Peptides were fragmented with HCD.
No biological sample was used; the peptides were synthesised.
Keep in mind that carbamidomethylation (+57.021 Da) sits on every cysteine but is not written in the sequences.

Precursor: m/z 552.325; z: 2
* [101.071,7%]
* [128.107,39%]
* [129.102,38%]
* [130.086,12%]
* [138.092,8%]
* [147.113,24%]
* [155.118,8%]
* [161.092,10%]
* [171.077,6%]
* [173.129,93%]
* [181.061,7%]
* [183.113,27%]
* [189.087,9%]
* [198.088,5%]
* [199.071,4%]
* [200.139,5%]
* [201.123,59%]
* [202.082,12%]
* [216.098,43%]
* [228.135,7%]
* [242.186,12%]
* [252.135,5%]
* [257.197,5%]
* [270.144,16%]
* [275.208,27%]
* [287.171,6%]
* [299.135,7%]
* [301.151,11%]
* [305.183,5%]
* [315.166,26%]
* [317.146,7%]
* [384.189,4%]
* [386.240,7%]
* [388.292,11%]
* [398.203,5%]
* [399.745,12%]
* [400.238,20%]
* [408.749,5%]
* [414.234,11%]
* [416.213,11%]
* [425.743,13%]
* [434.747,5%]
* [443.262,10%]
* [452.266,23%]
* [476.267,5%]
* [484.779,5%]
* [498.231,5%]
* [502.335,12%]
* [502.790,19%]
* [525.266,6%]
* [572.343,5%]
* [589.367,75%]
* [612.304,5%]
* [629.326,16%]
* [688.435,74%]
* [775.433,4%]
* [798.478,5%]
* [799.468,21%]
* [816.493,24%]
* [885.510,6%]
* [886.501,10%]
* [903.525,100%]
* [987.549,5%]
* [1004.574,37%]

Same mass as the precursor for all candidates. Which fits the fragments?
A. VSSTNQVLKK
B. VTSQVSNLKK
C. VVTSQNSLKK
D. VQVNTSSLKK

Candidate B. How many b and y ions does each candidate match? 5 for A, 14 for B, 7 for C and 7 for D.

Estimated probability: 99%
Annotation: y1 at 147.113; y2 at 275.208; y3 at 388.292; y4 at 502.335; y5 at 589.367; y6 at 688.435; y7 at 816.493; y7^2 at 408.749; y8 at 903.525; y8^2 at 452.266; y9 at 1004.574; y9^2 at 502.790; b2 at 201.123; b4 at 416.213; y1-H2O at 129.102; y1-NH3 at 130.086; y2-H2O at 257.197; y5-NH3 at 572.343; y7-H2O at 798.478; y7-NH3 at 799.468; y7-H2O^2 at 399.745; y7-NH3^2 at 400.238; y8-H2O at 885.510; y8-NH3 at 886.501; y8-H2O^2 at 443.262; y9-NH3 at 987.549; b2-H2O at 183.113; b3-H2O at 270.144; b4-H2O at 398.203; a2 at 173.129; int TS-CO at 161.092; int TS-H2O at 171.077; int TS at 189.087; int SQ-H2O at 198.088; int QV-CO at 200.139; int SN at 202.082; int SQ at 216.098; int QV at 228.135; int LK at 242.186; int TSQ-H2O at 299.135; int VSN at 301.151; int SQV at 315.166; int TSQ at 317.146; int VSNL at 414.234; imm. Q at 101.071